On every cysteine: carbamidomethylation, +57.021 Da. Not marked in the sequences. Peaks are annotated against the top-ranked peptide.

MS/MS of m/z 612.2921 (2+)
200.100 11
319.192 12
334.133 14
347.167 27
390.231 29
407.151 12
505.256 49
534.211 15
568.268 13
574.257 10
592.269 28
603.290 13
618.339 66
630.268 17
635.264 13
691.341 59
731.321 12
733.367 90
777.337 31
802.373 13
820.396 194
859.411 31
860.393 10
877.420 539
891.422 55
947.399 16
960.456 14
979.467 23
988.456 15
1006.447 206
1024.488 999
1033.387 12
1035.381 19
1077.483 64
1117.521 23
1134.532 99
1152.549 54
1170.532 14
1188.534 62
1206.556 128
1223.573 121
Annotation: 319.19 y3 | 390.23 y4 | 505.26 y5 | 618.34 y6 | 733.37 y7 | 820.40 y8 | 877.42 y9 | 1024.49 y10 | 1152.55 y11 | 200.10 b2 | 347.17 b3 | 1077.48 b11 | 802.37 y8-H2O | 859.41 y9-H2O | 860.39 y9-NH3 | 1134.53 y11-H2O | 568.27 y11-NH3++ | 603.29 precursor-H2O++ | 1223.57 precursor | 407.15 int(FGSD)
Match: AQFGSDLDAATK (prob. 99%)
Formula: C52H82N14O20 | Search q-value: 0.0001 | Organism: Periconia digitata | Order not fixed by the main ion series: A10-T11

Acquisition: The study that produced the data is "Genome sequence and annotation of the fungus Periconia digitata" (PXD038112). Species: Periconia digitata. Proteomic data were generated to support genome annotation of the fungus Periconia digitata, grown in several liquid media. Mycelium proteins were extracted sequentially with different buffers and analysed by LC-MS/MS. Enzyme: trypsin. The instrument used was timsTOF Pro.